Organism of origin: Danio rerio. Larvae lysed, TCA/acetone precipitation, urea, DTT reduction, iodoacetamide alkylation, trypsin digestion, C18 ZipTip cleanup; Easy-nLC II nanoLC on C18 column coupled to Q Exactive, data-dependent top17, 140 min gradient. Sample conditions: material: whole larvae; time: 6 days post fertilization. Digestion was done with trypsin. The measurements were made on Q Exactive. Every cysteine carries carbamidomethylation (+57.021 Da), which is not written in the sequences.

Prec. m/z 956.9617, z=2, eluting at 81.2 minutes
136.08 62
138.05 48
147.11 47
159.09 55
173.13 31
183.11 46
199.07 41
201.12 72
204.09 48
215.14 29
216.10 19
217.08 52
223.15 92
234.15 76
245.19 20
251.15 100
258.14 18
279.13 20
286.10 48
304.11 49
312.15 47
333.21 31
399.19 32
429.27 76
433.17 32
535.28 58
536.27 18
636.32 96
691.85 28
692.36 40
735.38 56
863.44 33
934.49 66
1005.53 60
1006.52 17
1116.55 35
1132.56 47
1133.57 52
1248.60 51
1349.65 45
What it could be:
1) LSESFTDQAAQVTSDVSK (almost certain)
Mods: none
Formula: C80H129N21O33
Theoretical neutral mass: 1911.9062 Da
Share of listed intensity explained: 59%
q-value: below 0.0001
From protein: Dihydropteridine reductase (qdpra, A7YT77)
Taxon: Danio rerio
Precursor neutral mass: 1911.909 Da
Interpreted peaks: y1 at 147.11, y2 at 234.15, y3 at 333.21, y5 at 535.28, y6 at 636.32, y7 at 735.38, y8 at 863.44, y9 at 934.49, y10 at 1005.53, y11 at 1133.57, y12 at 1248.60, y13 at 1349.65, b2 at 201.12, y11-NH3 at 1116.55, b2-H2O at 183.11, b3-H2O at 312.15, b4-H2O at 399.19, a2 at 173.13, internal SE-H2O at 199.07, internal SE at 217.08, internal SES-H2O at 286.10, internal SES at 304.11